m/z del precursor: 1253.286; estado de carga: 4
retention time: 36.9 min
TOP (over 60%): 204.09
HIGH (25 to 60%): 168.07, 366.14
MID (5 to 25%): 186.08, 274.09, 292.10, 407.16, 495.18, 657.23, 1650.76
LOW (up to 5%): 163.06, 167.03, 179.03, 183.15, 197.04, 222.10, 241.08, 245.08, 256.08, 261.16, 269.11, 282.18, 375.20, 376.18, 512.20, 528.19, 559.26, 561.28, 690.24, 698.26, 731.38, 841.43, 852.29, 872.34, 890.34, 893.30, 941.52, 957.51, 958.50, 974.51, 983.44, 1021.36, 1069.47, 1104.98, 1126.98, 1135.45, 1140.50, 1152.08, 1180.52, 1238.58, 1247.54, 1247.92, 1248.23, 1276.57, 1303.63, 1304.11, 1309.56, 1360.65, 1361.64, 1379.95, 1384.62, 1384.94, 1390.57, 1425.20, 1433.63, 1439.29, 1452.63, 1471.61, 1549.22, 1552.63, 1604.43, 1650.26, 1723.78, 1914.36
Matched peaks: none made
Candidate: no peptide assigned
Neutral mass: 5009.115 Da

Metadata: The proteins underwent trypsin digestion. The method of fragmentation was HCD.